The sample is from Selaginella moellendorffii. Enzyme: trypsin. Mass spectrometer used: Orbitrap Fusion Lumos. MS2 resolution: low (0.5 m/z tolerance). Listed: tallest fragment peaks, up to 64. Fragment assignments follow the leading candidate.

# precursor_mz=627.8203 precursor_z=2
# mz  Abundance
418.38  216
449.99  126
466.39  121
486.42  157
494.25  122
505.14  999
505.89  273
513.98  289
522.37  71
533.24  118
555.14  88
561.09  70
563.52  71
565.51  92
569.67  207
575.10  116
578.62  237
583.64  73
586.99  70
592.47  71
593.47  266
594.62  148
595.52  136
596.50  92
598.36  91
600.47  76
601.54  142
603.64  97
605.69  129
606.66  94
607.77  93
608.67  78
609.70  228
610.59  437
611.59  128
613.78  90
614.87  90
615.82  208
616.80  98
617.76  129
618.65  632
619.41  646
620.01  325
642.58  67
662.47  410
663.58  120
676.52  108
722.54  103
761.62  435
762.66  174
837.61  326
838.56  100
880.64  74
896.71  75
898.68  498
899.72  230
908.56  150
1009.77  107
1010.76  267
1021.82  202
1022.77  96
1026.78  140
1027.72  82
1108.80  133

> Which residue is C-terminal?
Lysine [K].

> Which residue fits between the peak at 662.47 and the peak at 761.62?
The gap is 99.15, which matches valine (V), residue mass 99.07.

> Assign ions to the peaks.
y4+ (418.38); y8++ (449.99); a4+ (466.39); y9++ (513.98); a5+ (565.51); y10++ (578.62); b5+ (593.47); p-H2O++ (618.65); y6+ (662.47); y6+ isotope (663.58); b6+ (722.54); y7+ (761.62); y7+ isotope (762.66); b7+ (837.61); b7+ isotope (838.56); y8+ (898.68); y8+ isotope (899.72); b8+ (908.56); y9+ (1026.78); y9+ isotope (1027.72); b10+ (1108.80)

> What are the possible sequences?
- VEQHVEDALSK: 0.99

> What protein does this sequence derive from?
Succinate-semialdehyde dehydrogenase (SELMODRAFT_94736, D8RJV5), residues 355 to 365; it is shared, with other genes numbering 1.

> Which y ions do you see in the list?
y4, y6, y7, y8, y9 and y10.

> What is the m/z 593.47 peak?
The peak at m/z 593.47 is the ion b5+, which here means the first 5 residues (VEQHV), charge 1+.

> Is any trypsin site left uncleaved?
No, none.